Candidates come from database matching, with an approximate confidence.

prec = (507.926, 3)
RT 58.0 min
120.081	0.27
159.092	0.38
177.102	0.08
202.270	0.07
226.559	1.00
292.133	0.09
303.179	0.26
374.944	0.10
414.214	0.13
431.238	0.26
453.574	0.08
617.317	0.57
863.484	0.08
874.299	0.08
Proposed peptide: EKNMVGFVWQGAR (high)
Modified residues: none
Molecular formula: C68H104N20O18S
Share of listed intensity explained: 54%
Order taken from the database: E1-V8, G11-R13
Interpreted peaks:
120.081	0.27 "immonium F"
159.092	0.38 "immonium W"
177.102	0.08 "?"
202.270	0.07 "?"
226.559	1.00 "?"
292.133	0.09 "?"
303.179	0.26 "y3"
374.944	0.10 "?"
414.214	0.13 "y4-NH3"
431.238	0.26 "y4"
453.574	0.08 "?"
617.317	0.57 "y5"
863.484	0.08 "?"
874.299	0.08 "?"

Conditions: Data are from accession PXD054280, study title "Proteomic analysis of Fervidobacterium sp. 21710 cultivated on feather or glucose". Experimental condition: organism: Fervidobacterium sp; strain: DSM 21710; genome: CP126500. Digested with trypsin. Instrument of acquisition: Orbitrap Exploris 480.